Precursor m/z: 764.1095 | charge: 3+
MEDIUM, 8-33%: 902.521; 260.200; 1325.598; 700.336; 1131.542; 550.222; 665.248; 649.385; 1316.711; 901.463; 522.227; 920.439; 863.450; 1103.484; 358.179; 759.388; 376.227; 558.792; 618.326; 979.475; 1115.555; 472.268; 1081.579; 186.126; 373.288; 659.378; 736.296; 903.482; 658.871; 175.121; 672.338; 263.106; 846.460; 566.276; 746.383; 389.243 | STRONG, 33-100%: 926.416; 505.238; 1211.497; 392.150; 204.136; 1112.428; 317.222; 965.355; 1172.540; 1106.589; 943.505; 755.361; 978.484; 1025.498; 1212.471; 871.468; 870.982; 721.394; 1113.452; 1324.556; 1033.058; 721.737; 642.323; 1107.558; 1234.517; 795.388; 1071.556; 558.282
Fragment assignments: 175.12 -> y1, 658.87 -> y11^2, 659.38 -> y11^2 13C, 721.39 -> y19^3, 1033.06 -> y18^2, 1081.58 -> y19^2, 1106.59 -> y9, 1316.71 -> y11
Best hit: KPPVKPPTEPIGFDLEIEKR (90%)
Modifications: none | Elemental formula: C106H172N26O30 | Mass error: +14.6 ppm | Intensity explained: 10% | Cleavages seen: 5 of 19 | Protein match: Targeting protein for Xklp2 (TPX2, Q9ULW0) | Location: 421-440 | Taxon: Homo sapiens | Observed mass: 2289.307 Da | Order not fixed by the main ion series: P3-E9, P10-I11, G12-K19

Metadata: Sampled organism(s): Homo sapiens. The sample: strain: HK-2; material: cells. Proteolysis was carried out with trypsin. Recorded with HCD fragmentation (instrument: Q Exactive).